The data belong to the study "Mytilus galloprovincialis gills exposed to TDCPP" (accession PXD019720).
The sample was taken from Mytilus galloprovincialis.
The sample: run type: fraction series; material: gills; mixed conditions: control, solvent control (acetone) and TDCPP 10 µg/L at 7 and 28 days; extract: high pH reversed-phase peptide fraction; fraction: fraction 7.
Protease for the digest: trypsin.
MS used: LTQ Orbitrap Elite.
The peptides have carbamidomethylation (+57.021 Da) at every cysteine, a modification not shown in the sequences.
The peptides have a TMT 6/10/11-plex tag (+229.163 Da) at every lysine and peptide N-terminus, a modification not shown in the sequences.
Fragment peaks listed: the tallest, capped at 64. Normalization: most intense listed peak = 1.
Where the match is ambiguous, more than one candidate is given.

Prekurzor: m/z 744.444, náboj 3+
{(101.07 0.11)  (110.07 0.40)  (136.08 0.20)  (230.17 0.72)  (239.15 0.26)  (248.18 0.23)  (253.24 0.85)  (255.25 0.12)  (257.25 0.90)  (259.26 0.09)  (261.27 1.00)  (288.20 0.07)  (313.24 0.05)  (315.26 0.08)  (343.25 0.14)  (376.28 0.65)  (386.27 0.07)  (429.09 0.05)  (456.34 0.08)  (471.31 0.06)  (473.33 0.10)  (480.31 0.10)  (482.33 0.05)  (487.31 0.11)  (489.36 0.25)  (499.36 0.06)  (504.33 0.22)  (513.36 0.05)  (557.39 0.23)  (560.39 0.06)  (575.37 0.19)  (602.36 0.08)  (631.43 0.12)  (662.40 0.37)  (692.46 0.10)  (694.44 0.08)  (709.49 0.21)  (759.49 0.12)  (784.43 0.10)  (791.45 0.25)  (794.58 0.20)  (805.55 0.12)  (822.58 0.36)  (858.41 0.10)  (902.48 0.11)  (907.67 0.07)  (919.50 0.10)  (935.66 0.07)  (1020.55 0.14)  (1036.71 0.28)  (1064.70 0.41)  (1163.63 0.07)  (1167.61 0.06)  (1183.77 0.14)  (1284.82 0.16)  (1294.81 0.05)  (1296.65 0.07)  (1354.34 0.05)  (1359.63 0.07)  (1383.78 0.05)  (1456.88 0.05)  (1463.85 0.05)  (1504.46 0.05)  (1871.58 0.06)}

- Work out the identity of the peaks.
  376.28 = y1 +K; 504.33 = y2 +Q; 575.37 = y3 +A; 662.40 = y4 +S; 791.45 = y5 +E; 919.50 = y6 +Q; 1020.55 = y7 +T; 1167.61 = y8 +F; 1296.65 = y9 +E; 386.27 = b1 +R; 499.36 = b2 +L; 709.49 = b4 +PL; 822.58 = b5 +I; 935.66 = b6 +I; 1064.70 = b7 +E; 487.31 = y2-NH3; 902.48 = y6-NH3; 482.33 = b2-NH3; 692.46 = b4-NH3; 805.55 = b5-NH3; 1294.81 = b9-H2O; 794.58 = a5; 907.67 = a6; 1036.71 = a7; 101.07 = immonium Q; 230.17 = intact tag

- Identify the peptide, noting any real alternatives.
  #1 RLPLIIEFTQESAQK [firm]

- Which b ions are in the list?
  b1, b2, b4, b5, b6 and b7.

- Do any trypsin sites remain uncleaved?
  The enzyme failed to cut after R1, giving a count of 1.

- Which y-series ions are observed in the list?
  y1, y2, y3, y4, y5, y6, y7, y8 and y9.

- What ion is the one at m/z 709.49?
  The peak at m/z 709.49 comes from b4, that is, the first 4 residues (RLPL), charge 1+.